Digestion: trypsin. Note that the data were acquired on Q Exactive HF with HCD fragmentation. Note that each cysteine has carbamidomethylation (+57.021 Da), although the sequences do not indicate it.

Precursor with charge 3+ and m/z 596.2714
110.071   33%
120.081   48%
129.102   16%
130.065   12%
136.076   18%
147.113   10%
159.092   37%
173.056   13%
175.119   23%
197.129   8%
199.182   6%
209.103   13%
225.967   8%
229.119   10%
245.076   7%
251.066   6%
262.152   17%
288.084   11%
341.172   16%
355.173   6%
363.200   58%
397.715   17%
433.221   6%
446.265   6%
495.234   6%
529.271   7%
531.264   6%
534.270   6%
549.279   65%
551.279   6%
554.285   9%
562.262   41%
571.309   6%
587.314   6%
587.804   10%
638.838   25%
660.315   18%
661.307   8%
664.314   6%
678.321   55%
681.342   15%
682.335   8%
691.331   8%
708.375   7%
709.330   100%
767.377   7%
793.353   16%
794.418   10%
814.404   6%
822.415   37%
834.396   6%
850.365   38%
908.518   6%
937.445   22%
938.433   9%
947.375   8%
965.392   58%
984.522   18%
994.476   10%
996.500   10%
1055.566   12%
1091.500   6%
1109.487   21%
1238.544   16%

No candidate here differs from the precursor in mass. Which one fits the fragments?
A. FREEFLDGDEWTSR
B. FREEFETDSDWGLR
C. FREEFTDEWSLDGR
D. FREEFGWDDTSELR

Candidate A, FREEFLDGDEWTSR.

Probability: 99%
Annotated peaks: 709.330 is b5 | 549.279 is y4 | 363.200 is y3 | 965.392 is y8 | 678.321 is y5 | 120.081 is imm. F | 562.262 is b4 | 850.365 is y7 | 159.092 is imm. W | 822.415 is b6 | 175.119 is y1 | 937.445 is b7 | 1109.487 is b9 | 660.315 is y5-H2O | 262.152 is y2 | 793.353 is y6 | 1238.544 is b10 | 173.056 is DG internal | 288.084 is DGD internal | 994.476 is b8 | 229.119 is LD internal | 794.418 is a6 | 661.307 is y5-NH3 | 947.375 is y8-H2O | 691.331 is b5-H2O | 245.076 is DE internal | 531.264 is y4-H2O | 534.270 is a4 | 355.173 is b5++ | 433.221 is b3